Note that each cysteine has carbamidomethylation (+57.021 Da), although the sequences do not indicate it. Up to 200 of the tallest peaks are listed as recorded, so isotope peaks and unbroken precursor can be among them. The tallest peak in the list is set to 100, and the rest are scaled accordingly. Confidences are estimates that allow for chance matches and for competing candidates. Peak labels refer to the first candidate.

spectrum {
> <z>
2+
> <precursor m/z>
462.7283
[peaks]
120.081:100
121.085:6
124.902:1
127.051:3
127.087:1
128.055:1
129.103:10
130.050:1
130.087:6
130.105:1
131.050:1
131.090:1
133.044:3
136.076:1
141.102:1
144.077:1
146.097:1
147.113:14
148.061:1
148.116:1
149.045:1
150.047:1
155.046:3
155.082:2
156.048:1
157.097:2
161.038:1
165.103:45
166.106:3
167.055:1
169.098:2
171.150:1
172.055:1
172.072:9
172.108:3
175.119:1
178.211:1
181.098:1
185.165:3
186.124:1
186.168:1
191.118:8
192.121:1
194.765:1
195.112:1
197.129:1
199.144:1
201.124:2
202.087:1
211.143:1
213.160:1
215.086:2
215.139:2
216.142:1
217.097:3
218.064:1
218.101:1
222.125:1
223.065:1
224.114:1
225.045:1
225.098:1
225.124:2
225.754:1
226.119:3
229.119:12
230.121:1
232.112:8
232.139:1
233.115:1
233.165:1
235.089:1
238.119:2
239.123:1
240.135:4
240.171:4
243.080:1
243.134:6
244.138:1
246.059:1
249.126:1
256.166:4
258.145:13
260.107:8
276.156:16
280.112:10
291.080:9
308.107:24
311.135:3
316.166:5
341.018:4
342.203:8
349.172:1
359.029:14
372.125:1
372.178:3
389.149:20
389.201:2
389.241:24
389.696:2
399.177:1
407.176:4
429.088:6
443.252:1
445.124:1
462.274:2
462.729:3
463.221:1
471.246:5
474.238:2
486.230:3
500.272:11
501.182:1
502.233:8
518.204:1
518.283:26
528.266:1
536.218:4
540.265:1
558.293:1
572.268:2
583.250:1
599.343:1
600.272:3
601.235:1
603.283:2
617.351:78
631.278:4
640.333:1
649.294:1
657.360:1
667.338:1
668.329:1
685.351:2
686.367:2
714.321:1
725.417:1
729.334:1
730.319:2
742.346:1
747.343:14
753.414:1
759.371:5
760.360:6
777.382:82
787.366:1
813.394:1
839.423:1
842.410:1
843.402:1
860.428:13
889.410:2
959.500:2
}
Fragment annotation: [(147.113, "y1"), (276.156, "y2"), (389.241, "y3"), (518.283, "y4"), (617.351, "y5"), (777.382, "y6"), (308.107, "b2"), (407.176, "b3"), (536.218, "b4"), (129.103, "y1-H2O"), (130.087, "y1-NH3"), (258.145, "y2-H2O"), (500.272, "y4-H2O"), (599.343, "y5-H2O"), (759.371, "y6-H2O"), (760.360, "y6-NH3"), (518.204, "b4-H2O"), (280.112, "a2"), (462.729, "precursor^2"), (201.124, "VE-CO internal"), (215.139, "EL-CO internal"), (225.124, "EL-H2O internal"), (229.119, "VE internal"), (232.112, "CV-CO internal"), (243.134, "EL internal"), (260.107, "CV internal"), (342.203, "VEL internal"), (372.178, "ELE internal"), (389.149, "CVE internal"), (471.246, "VELE internal"), (502.233, "CVEL internal"), (120.081, "F immonium"), (133.044, "C(cam) immonium"), (121.085, "F immonium M+1"), (130.105, "y1-H2O M+1"), (131.090, "y1-NH3 M+1"), (148.116, "y1 M+1"), (216.142, "EL-CO internal M+1"), (230.121, "VE internal M+1"), (233.115, "CV-CO internal M+1"), (244.138, "EL internal M+1")]
Proposed sequence: FCVELEK
Probability: 99%
Molecular formula: C41H65N9O13S | Calculated mass: 923.4423 Da | Precursor error: -0.2 ppm | Intensity explained: 68% | Backbone bonds with an ion: 6 of 6 | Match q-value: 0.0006 | Precursor neutral mass: 923.442 Da

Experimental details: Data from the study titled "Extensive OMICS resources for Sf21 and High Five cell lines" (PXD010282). The study's record names Spodoptera frugiperda and Trichoplusia ni. Conditions of this sample: strain: High Five; material: cells; extract: tryptic peptides, high pH reversed-phase prefractionated; method: MaxQuant Andromeda peak list, HCD FTMS. Protein cleavage by trypsin. Peaks come from MaxQuant's processed lists, in which most multiply charged fragments are given as 1+.